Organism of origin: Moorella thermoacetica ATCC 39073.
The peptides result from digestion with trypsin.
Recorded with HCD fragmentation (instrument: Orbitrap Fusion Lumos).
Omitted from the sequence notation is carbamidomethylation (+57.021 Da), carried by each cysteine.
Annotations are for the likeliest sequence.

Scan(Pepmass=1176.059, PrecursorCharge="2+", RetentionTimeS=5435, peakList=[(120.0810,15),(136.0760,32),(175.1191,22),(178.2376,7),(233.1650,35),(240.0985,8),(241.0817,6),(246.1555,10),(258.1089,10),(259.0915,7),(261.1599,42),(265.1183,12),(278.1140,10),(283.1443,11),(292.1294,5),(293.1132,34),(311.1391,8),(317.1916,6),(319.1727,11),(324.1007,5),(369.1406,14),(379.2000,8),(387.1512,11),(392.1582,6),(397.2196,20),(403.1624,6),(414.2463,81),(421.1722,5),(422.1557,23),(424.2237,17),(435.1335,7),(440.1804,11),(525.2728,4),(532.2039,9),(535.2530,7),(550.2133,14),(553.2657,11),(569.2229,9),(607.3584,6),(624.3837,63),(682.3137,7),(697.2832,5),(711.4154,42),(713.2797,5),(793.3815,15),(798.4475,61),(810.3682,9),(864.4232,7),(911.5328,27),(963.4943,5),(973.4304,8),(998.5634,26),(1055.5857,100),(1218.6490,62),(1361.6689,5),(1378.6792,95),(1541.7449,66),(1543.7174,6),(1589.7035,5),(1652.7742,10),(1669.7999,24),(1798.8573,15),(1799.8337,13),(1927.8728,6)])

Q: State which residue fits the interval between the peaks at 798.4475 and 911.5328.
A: The step is 113.0853; leucine or isoleucine (L/I) has residue mass 113.0841 and matches it.

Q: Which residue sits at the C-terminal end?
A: The residue is arginine (R).

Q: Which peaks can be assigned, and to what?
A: 120.0810 (Imm-F); 136.0760 (Imm-Y); 175.1191 (y(1)); 233.1650 (a(2)); 240.0985 (int. EQ-H2O); 241.0817 (int. EE-H2O); 246.1555 (y(2)); 258.1089 (int. EQ); 259.0915 (int. EE); 261.1599 (b(2)); 265.1183 (int. YE-CO); 283.1443 (int. FY-CO); 292.1294 (int. QY); 293.1132 (int. YE); 311.1391 (int. FY); 317.1916 (y(3)); 324.1007 (int. YC); 369.1406 (int. EEQ-H2O); 387.1512 (int. EEQ); 397.2196 (y(4)-NH3); 403.1624 (int. EQY-H2O); 414.2463 (y(4)); 421.1722 (int. EQY); 422.1557 (int. YEE); 424.2237 (b(3)); 440.1804 (int. FYE); 525.2728 (a(4)); 535.2530 (b(4)-H2O); 550.2133 (int. YEEQ); 553.2657 (b(4)); 569.2229 (int. FYEE); 607.3584 (y(6)-NH3); 624.3837 (y(6)); 682.3137 (b(5)); 711.4154 (y(7)); 798.4475 (y(8)); 810.3682 (b(6)); 911.5328 (y(9)); 973.4304 (b(7)); 998.5634 (y(10)); 1055.5857 (y(11)); 1218.6490 (y(12)); 1378.6792 (y(13)); 1541.7449 (y(14)); 1652.7742 (y(15)-NH3); 1669.7999 (y(15)); 1798.8573 (y(16)); 1927.8728 (y(17))

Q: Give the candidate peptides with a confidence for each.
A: LFYEEQYCYGSLSSPLPAAR [99%]

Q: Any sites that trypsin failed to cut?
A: It has none.